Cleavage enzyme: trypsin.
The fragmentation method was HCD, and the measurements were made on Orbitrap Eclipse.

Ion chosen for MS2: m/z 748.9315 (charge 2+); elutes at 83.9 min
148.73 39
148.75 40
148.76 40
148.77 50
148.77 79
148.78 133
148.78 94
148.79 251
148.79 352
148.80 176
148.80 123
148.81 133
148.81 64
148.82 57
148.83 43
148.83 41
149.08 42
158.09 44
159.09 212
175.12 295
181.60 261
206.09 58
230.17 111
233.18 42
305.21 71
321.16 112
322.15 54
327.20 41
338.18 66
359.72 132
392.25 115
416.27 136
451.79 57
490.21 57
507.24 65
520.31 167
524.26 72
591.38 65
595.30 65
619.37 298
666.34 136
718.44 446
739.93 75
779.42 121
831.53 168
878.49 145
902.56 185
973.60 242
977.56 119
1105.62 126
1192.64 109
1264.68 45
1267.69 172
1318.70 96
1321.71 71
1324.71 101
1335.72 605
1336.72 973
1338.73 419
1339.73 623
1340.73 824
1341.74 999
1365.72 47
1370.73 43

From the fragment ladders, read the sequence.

The precursor is at m/z 748.9315, its charge is 2+, and its neutral mass is 1495.848 Da.

Start at 19.018 (water plus a proton) and follow the y series from the C-terminus:
y1 175.12: +156.10 = R
y2 338.18: +163.06 = Y
y3 524.26: +186.08 = W
y4 595.30: +71.04 = A
y5 666.34: +71.04 = A
y6 779.42: +113.08 = L/I
y7 878.49: +99.07 = V
y8 977.56: +99.07 = V
y9 1105.62: +128.06 = Q
MH+ - last y ion: 391.24 = S with the terminal +304.21

Series: b; read from: N-terminus; start: a proton (1.007):
b1 392.25: +391.24 = S with the terminal +304.21
b2 520.31: +128.06 = Q
b3 619.37: +99.06 = V
b4 718.44: +99.07 = V
b5 831.53: +113.09 = L/I
b6 902.56: +71.03 = A
b7 973.60: +71.04 = A
Last b -> MH+ - H2O (whole peptide): 505.25 = an unassigned stretch

The peptide matched here is [+304.2071]-SQVVIAAWYR; its mass is calculated as 1495.847 Da. These steps cannot tell L from I.

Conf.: secure, 99%
Matched peaks:
718.44 → b4
619.37 → b3
175.12 → y1
973.60 → b7
159.09 → Imm-W
902.56 → b6
831.53 → b5
520.31 → b2
878.49 → y7
666.34 → y5
1105.62 → y9
779.42 → y6
977.56 → y8
392.25 → b1
321.16 → y2-17
739.93 → prec-18(2+)
524.26 → y3
305.21 → tag ion
338.18 → y2
595.30 → y4
507.24 → y3-17
591.38 → a3
322.15 → y2-17 iso1
158.09 → y1-17
327.20 → int(QVV)